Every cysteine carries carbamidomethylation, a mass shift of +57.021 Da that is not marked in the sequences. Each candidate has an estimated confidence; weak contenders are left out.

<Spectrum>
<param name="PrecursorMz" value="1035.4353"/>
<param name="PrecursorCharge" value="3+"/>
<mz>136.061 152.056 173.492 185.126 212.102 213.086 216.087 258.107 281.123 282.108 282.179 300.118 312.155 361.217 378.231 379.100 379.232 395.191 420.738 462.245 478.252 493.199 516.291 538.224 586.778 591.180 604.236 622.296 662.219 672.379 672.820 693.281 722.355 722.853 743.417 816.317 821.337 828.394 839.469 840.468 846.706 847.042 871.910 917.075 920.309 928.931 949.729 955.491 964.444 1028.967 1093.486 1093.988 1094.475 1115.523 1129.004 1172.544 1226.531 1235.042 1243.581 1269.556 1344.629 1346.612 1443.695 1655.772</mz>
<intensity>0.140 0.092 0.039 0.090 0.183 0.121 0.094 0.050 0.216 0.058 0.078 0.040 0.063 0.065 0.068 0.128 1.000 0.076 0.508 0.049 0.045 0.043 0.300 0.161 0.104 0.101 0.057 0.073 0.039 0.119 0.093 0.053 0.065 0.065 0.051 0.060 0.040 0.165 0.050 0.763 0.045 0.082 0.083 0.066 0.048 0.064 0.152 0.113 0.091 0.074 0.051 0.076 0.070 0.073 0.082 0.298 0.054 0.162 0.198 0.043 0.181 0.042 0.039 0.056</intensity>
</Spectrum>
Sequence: AGEPNS(ph)PDAEEANSPDVTAGCDPAGVHPPR(+10) (prob. 99%)
Formula: C117[13C]6H189N34[15N]4O52PS
Error: -0.4 ppm
Matched intensity: 83%
Protein: RNA cytosine C(5)-methyltransferase NSUN2 (NSUN2, Q08J23)
Residues: 738-767
Species: Homo sapiens
Neutral mass: 3103.284 Da
Peak assignments: y3 379.232, y8 840.468, y8^2 420.738, y4 516.291, y11 1172.544, y12 1243.581, int(PN) 212.102, y13 1344.629, y16^2 828.394, y24^2 1235.042, b6-H3PO4 538.224, y27^3 949.729, int(PNS(ph)) 379.100, int(PD) 213.086, y6 672.379, y9 955.491, y11^2 586.778, int(PNS(ph)PD) 591.180, y13^2 672.820, y19^2 964.444, y1 185.126, y17^2 871.910, y22^2 1129.004, y2 282.179, y21^2+i 1093.988, y20^2 1028.967, y10 1115.523, y12^2 622.296, y21^2+2i 1094.475, y14^2+i 722.853, y14^2 722.355, y3-H2O 361.217, y18^2 928.931, int(PDV) 312.155, int(SPD-H2O) 282.108, y16 1655.772, y21^2 1093.486, y7 743.417, b3 258.107, int(PAGVH) 462.245, y9^2 478.252, y25-H3PO4^2 1269.556, b9-H3PO4 821.337, int(SPD) 300.118, y14 1443.695, int(PNS(ph)PDA) 662.219

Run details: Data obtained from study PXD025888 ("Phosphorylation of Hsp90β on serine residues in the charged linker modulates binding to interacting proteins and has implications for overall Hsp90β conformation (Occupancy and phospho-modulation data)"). The sample comes from Homo sapiens. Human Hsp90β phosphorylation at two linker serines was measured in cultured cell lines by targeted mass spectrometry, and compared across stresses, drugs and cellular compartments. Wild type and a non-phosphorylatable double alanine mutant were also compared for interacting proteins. Recorded on Orbitrap Fusion.